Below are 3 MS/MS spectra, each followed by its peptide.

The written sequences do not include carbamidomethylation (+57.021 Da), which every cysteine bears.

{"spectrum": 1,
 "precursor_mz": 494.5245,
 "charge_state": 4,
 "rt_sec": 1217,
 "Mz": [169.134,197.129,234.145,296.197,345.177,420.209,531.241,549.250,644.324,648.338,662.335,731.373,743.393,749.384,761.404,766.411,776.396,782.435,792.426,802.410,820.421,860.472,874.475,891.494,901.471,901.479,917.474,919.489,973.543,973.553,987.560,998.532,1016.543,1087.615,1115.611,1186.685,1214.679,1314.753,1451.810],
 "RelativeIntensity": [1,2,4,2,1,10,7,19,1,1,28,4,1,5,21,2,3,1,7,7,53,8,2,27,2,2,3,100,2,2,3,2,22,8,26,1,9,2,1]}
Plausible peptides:
1. HRWPATAVPVVVIEGESK: 99%
Backbone bonds with an ion: 11 of 17
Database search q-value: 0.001
Precursor neutral mass: 1974.069 Da
Fragment ions: int VP-CO at 169.134, int VP at 197.129, y2 at 234.145, int VPV at 296.197, y3-H2O at 345.177, y4 at 420.209, y5-H2O at 531.241, y5 at 549.250, y6-H2O at 644.324, b5 at 648.338, y6 at 662.335, b6-H2O at 731.373, y7-H2O at 743.393, b6 at 749.384, y7 at 761.404, a7 at 792.426, b7-H2O at 802.410, b7 at 820.421, y8 at 860.472, a8 at 891.494, b8-H2O at 901.479, b8 at 919.489, b9-H2O at 998.532, b9 at 1016.543, a10 at 1087.615, b10 at 1115.611, a11 at 1186.685, b11 at 1214.679

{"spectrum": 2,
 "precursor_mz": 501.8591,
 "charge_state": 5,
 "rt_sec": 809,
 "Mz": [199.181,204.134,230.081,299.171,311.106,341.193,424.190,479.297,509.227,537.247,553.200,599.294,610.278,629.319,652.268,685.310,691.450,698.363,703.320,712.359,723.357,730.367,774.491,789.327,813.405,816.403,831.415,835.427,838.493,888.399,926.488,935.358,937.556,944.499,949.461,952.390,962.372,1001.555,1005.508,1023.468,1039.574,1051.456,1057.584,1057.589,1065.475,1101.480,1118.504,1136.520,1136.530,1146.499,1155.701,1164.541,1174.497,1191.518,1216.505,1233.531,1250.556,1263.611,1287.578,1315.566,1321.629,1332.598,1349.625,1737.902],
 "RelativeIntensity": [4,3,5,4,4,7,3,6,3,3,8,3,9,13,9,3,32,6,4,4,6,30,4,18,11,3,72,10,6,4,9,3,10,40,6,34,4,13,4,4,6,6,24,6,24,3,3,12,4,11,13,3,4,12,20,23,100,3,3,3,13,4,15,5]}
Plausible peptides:
1. NALYHVHNGEDVVLLTTCKHGK: 99%
Backbone bonds with an ion: 14 of 21
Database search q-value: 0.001
Precursor neutral mass: 2504.259 Da
Fragment ions: y2 at 204.134, b3 at 299.171, y3 at 341.193, b5 at 599.294, y5 at 629.319, b6 at 698.363, y6-H2O at 712.359, y6 at 730.367, y7-H2O at 813.405, y7 at 831.415, b7 at 835.427, y8-H2O at 926.488, y8 at 944.499, b8 at 949.461, y9-H2O at 1039.574, y9 at 1057.584, b10-NH3 at 1118.504, b11-NH3 at 1233.531, b11 at 1250.556, a12 at 1321.629, b12-NH3 at 1332.598, b12 at 1349.625

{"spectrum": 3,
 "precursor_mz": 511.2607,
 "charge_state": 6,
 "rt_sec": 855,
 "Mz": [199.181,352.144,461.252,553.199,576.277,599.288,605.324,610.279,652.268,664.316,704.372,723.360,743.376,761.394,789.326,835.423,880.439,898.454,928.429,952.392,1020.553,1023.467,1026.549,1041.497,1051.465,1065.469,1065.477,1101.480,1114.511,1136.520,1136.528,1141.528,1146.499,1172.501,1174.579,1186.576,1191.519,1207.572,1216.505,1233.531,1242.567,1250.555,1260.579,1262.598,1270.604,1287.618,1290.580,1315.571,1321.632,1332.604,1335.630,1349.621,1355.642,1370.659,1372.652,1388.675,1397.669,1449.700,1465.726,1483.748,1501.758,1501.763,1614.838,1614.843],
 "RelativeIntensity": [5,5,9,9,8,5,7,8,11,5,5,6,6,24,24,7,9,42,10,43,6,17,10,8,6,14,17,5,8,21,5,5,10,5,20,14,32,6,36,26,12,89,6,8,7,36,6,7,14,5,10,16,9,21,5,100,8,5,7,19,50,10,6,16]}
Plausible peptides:
1. NALYHVHNGEDVVLLTTCKHGKDWQK: 99%
Backbone bonds with an ion: 15 of 25
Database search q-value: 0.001
Precursor neutral mass: 3061.521 Da
Fragment ions: y3 at 461.252, y4 at 576.277, b5 at 599.288, y5 at 704.372, y19+++ at 743.376, y6 at 761.394, b7 at 835.423, y7-H2O at 880.439, y7 at 898.454, y8 at 1026.549, y20-NH3++ at 1174.579, y9 at 1186.576, b11-NH3 at 1233.531, b11 at 1250.555, y10-NH3 at 1270.604, y10 at 1287.618, a12 at 1321.632, b12-NH3 at 1332.604, b12 at 1349.621, y11-H2O at 1370.659, y11 at 1388.675, b25-H2O++ at 1449.700, y12-H2O at 1483.748, y12 at 1501.758, y13 at 1614.843

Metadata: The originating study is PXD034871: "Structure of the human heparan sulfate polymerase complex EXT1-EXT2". Derived from Homo sapiens. Sample details: strain: FreeStyle 293-F; material: purified recombinant protein complex (EXT1-EXT2); genotype: co-expression of N-terminally truncated EXT1 and EXT2 (His-tagged, secreted); extract: in-gel trypsin digest. Proteins were cut into peptides with trypsin. MS instrument: Q Exactive.